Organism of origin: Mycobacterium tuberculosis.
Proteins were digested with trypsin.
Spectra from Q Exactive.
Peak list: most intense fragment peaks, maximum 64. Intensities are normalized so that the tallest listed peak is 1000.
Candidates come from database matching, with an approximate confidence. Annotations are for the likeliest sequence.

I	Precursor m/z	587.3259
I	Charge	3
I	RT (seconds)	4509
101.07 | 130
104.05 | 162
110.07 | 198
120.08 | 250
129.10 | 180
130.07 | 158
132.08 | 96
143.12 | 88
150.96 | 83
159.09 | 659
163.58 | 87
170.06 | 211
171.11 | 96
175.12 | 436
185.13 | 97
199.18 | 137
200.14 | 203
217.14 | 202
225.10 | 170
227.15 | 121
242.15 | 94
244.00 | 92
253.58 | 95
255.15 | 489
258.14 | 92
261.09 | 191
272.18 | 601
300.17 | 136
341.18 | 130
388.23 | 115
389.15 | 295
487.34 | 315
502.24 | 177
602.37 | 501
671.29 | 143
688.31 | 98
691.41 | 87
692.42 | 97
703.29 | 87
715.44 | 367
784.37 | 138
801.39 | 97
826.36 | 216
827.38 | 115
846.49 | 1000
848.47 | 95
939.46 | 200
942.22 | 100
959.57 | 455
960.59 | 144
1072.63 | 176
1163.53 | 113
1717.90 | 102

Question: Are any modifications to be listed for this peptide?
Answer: No, nothing to report.

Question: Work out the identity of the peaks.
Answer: {"y7": 846.49, "imm. W": 159.09, "a2": 272.18, "y5": 602.37, "y8": 959.57, "y1": 175.12, "y6": 715.44, "y4": 487.34, "internal MEQ": 389.15, "internal LMEQ": 502.24, "y9": 1072.63, "imm. M": 104.05, "b5-NH3": 671.29, "b6-NH3": 784.37, "b2": 300.17, "imm. Q": 101.07, "b5": 688.31, "b6": 801.39, "internal AL": 185.13, "internal QL": 242.15}

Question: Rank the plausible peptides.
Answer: WLMEQLIMIDALKR
Est. probability: 0.99
Other candidates: none

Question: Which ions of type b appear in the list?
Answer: b2, b5 and b6.